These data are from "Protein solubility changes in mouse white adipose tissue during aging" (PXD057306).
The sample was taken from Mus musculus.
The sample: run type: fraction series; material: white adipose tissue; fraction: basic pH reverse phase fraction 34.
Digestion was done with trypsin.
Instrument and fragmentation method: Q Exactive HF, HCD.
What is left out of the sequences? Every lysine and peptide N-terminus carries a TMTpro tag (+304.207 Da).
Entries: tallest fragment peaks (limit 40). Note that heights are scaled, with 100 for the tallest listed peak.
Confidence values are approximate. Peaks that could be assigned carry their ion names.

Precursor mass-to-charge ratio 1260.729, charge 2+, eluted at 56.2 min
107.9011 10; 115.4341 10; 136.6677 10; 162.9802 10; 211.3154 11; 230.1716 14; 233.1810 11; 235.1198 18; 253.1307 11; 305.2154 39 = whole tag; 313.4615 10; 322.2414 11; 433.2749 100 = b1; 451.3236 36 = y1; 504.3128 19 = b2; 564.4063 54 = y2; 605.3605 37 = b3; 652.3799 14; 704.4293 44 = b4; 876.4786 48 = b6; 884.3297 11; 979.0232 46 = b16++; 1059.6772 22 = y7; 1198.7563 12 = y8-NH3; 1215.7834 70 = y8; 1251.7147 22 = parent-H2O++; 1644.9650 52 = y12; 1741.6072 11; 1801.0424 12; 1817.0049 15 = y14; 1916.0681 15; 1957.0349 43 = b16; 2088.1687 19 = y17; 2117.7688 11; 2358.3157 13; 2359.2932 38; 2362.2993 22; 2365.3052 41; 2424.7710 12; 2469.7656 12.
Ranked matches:
1. QATVGDVNTDRPGLLDLK [99%]
Mods: only the fixed ones | Elemental formula: C97[13C]14H188N26[15N]4O35 | Intensity explained: 67% | Bond coverage: 9 of 17 | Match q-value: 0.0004 | Neutral mass: 2519.443 Da